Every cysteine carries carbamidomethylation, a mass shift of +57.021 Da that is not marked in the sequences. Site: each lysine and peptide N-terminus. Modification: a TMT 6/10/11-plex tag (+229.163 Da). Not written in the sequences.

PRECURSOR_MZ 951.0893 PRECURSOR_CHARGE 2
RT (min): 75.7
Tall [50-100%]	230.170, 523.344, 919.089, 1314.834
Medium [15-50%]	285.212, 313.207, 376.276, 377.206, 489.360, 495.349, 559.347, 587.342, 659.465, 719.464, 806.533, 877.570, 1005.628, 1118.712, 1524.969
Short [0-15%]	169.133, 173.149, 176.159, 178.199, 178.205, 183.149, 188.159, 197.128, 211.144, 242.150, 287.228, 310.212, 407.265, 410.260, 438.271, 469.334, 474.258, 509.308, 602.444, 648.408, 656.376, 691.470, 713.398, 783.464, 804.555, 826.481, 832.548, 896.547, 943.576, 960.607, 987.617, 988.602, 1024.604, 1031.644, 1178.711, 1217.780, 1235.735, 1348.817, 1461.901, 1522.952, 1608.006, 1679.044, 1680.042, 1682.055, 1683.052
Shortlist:
* M(ox)PIPVIQAFGILK [99%]
Monoisotopic mass: 1900.1626 Da | Error: +0.8 ppm | Backbone bonds with an ion: 12 of 12 | Order not shown by the fragments: none
Identified fragments:
- int. PV-28, 169.133
- int. PI-28, 183.149
- int. PV, 197.128
- int. PI, 211.144
- whole tag, 230.170
- int. IQ, 242.150
- int. IPV, 310.212
- y1, 376.276
- b1, 377.206
- int. PIPV, 407.265
- b2-64, 410.260
- int. PVIQ, 438.271
- b2, 474.258
- y2, 489.360
- int. PVIQA, 509.308
- b3-64, 523.344
- a3, 559.347
- b3, 587.342
- y3, 602.444
- int. PIPVIQ, 648.408
- int. PVIQAF, 656.376
- y4, 659.465
- b5-64, 719.464
- b5, 783.464
- y5, 806.533
- b6-64, 832.548
- y6, 877.570
- b6, 896.547
- prec-64^2+, 919.089
- b7-64, 960.607
- y7-17, 988.602
- y7, 1005.628
- b7, 1024.604
- b8-64, 1031.644
- y8, 1118.712
- b9-64, 1178.711
- y9, 1217.780
- b10-64, 1235.735
- y10, 1314.834
- b11-64, 1348.817
- b12-64, 1461.901
- y12, 1524.969

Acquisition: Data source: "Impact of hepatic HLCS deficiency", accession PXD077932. Sample origin: Mus musculus. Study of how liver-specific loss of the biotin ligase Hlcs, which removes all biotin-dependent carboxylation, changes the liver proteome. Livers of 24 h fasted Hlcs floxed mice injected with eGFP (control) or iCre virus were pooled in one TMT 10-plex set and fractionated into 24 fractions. Recorded for this sample: run type: fraction series; material: liver; genotype: Hlcs floxed; time: 24 h fasted; tmt mix: eGFP-injected control and iCre-injected Hlcs liver knockout; fraction: 24. Protease for the digest: trypsin. Instrument: Orbitrap Fusion Lumos; fragmentation: HCD.